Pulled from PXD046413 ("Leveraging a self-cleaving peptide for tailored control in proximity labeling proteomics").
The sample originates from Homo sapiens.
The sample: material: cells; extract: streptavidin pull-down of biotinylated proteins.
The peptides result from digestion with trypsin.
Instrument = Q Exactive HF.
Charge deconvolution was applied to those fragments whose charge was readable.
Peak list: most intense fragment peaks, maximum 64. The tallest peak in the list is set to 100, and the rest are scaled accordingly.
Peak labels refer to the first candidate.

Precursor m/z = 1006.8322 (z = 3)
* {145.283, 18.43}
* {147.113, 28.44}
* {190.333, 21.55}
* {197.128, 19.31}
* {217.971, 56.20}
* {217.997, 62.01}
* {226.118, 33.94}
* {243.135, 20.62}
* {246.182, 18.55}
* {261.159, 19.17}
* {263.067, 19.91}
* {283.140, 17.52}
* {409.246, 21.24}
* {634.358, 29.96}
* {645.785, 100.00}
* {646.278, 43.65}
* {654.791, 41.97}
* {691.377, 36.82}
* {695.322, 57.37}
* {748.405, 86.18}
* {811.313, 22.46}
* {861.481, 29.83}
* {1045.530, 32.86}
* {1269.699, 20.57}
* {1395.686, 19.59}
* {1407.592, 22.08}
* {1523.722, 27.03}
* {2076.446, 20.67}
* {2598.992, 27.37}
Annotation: y1 = 147.113 | y2 = 246.182 | y3 = 409.246 | y5 = 634.358 | y6 = 691.377 | y7 = 748.405 | y8 = 861.481 | b2 = 263.067 | b11^2 = 654.791 | b11-H2O^2 = 645.785 | b11-NH3^2 = 646.278 | b12-H2O^2 = 695.322 | internal-PQ = 226.118 | internal-LE = 243.135 | internal-FL = 261.159 | internal-GPQ = 283.140
Best hit: DM[Oxidation]NSKPEFLETVFLLETM[Oxidation]LGGPQYVK, 0.90
Mods: oxidation on M2 and oxidation on M18; Monoisotopic mass: 3017.4766 Da; Matched intensity: 62%; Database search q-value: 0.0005; Species: Homo sapiens; Order not shown by the fragments: D1-M2, N3-T11, V12-M18, P22-Q23